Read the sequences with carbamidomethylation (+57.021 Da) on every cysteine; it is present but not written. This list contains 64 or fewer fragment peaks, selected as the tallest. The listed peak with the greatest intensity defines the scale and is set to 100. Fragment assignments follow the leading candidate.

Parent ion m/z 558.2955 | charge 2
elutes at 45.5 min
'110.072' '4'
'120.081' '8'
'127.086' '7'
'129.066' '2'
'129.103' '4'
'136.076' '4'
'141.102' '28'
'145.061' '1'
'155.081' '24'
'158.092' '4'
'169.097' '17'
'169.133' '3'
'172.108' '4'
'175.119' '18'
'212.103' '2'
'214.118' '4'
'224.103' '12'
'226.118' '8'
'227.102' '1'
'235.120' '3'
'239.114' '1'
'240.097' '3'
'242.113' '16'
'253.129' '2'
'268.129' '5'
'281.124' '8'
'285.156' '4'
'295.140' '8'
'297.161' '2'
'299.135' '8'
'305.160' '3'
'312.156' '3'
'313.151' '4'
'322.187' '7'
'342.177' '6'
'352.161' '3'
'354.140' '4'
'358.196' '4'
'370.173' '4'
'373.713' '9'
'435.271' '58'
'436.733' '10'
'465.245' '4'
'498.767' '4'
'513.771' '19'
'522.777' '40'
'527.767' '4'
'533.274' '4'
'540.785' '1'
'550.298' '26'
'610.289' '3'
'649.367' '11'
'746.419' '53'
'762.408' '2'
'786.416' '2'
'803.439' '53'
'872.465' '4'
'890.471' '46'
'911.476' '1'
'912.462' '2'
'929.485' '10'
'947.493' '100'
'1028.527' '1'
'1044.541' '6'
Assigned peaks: 175.12: y_1; 322.19: y_2; 435.27: y_3; 550.30: y_4; 649.37: y_5; 746.42: y_6; 373.71: y_6 2+; 803.44: y_7; 890.47: y_8; 947.49: y_9; 1044.54: y_10; 522.78: y_10 2+; 169.10: b_2; 226.12: b_3; 313.15: b_4; 370.17: b_5; 158.09: y_1-NH3; 305.16: y_2-NH3; 533.27: y_4-NH3; 786.42: y_7-NH3; 872.47: y_8-H2O; 436.73: y_8-H2O 2+; 929.49: y_9-H2O; 465.25: y_9-H2O 2+; 513.77: y_10-H2O 2+; 295.14: b_4-H2O; 352.16: b_5-H2O; 141.10: a_2; 285.16: a_4; 342.18: a_5; 127.09: PG-CO internal; 145.06: GS internal; 155.08: PG internal; 224.10: PGS-H2O internal; 242.11: PGS internal; 299.14: PGSG internal; 312.16: PVD internal; 120.08: immonium F
Ranking:
  APGSGPVDLFR | near certain
Modified residues: none
Elemental formula: C50H78N14O15
Calculated monoisotopic mass: 1114.5771 Da
Protein's organism: Homo sapiens
Precursor neutral mass: 1114.576 Da
Residues the ladder does not order: none

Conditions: The sample derives from Homo sapiens. Note that fragmentation was by HCD.